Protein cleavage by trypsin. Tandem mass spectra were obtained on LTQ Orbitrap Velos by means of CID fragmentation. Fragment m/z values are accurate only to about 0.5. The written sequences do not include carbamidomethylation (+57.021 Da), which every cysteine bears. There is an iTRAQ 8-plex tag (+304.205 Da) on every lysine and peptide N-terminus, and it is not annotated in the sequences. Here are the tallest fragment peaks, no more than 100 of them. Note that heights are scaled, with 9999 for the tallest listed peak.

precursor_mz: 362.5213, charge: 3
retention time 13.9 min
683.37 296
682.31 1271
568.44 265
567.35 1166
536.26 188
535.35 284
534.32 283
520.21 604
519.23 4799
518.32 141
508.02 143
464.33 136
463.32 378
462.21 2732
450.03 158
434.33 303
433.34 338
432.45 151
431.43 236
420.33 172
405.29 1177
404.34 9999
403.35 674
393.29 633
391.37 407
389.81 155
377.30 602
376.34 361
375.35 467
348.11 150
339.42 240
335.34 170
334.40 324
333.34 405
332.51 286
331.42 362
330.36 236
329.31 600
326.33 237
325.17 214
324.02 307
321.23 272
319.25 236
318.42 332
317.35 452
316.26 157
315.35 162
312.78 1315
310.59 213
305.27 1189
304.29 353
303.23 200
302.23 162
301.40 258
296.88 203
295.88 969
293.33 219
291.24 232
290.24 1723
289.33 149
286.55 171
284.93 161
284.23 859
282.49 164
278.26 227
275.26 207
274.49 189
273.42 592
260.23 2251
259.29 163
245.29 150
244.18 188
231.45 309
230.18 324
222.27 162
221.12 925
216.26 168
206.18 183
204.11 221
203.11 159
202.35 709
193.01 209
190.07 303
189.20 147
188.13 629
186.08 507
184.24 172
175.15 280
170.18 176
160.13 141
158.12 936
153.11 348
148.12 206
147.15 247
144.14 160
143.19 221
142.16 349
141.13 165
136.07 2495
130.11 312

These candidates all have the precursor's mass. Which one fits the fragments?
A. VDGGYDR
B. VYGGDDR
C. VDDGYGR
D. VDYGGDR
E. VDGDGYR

Which one? B, VYGGDDR.

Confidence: 99%
What each peak is: 136.07 imm. Y | 158.12 y1-NH3 | 175.15 y1 | 260.23 y5 2+ | 284.23 b2 2+ | 290.24 y2 | 312.78 b3 2+ | 404.34 b1 | 462.21 y4 | 463.32 y4 iso1 | 519.23 y5 | 520.21 y5 iso1 | 567.35 b2 | 568.44 b2 iso1 | 682.31 y6 | 683.37 y6 iso1